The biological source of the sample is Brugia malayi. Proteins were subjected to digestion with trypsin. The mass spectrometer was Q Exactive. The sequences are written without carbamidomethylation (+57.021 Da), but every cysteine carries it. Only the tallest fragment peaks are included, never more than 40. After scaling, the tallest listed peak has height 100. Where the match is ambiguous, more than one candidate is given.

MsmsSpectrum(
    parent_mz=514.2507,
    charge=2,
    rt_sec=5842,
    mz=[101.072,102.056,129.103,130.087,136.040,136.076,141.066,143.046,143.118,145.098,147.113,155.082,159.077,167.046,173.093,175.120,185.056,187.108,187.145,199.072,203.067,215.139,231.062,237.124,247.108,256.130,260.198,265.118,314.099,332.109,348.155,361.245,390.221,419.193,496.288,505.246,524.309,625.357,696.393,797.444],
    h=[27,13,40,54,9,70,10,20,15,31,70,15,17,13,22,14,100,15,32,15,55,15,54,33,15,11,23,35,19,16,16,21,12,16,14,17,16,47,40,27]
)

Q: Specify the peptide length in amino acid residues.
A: Residues: 9.

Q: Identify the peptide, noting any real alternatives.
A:
#1 DDTATYTIK, 99%

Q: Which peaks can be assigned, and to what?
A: 129.103 [y1-H2O], 130.087 [y1-NH3], 136.076 [Imm-Y], 145.098 [TA-CO internal], 147.113 [y1], 155.082 [TA-H2O internal], 173.093 [TA internal], 187.145 [TI-CO internal], 203.067 [a2], 215.139 [TI internal], 231.062 [b2], 237.124 [TY-CO internal], 247.108 [TY-H2O internal], 260.198 [y2], 265.118 [TY internal], 314.099 [b3-H2O], 332.109 [b3], 361.245 [y3], 390.221 [y7-H2O++], 505.246 [p-H2O++], 524.309 [y4], 625.357 [y5], 696.393 [y6], 797.444 [y7]

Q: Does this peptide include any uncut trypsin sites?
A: The peptide contains none.

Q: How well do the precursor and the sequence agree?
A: Error -0.1 ppm vs. calculated m/z 514.2508.

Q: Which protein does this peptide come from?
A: non-specific serine/threonine protein kinase (bma-unc-22, A0A0K0JSP5), residues 4806 to 4814.

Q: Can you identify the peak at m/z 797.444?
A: m/z 797.444 is identified as y7, representing the last 7 residues (TATYTIK), charge 1+.